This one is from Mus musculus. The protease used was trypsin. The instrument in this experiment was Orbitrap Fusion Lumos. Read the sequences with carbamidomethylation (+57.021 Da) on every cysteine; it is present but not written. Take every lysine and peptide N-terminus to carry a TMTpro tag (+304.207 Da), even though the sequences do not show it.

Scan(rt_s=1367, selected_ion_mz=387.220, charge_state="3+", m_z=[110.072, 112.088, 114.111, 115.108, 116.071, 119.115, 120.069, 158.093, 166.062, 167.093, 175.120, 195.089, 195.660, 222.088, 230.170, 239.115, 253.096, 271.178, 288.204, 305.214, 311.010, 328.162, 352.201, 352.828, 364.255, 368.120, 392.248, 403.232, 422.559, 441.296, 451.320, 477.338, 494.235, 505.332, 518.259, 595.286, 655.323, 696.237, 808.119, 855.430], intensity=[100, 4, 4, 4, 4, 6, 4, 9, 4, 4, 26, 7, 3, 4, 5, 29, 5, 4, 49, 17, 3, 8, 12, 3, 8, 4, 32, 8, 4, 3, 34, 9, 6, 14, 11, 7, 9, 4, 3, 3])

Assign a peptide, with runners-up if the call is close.
SLHDDLR [99%]

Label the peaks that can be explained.
| m/z | ion |
|---|---|
| 110.072 | Imm-H |
| 112.088 | Imm-R-NH3 |
| 158.093 | y1-NH3 |
| 175.120 | y1 |
| 253.096 | HD internal |
| 271.178 | y2-NH3 |
| 288.204 | y2 |
| 305.214 | intact tag |
| 328.162 | y5++ |
| 364.255 | a1 |
| 368.120 | HDD internal |
| 392.248 | b1 |
| 403.232 | y3 |
| 477.338 | a2 |
| 505.332 | b2 |
| 518.259 | y4 |
| 655.323 | y5 |

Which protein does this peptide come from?
Glutamyl-tRNA(Gln) amidotransferase subunit B, mitochondrial (Gatb, Q99JT1), residues 197 to 203.

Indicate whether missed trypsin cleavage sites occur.
Zero.

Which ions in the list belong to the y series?
y1, y2, y3, y4 and y5.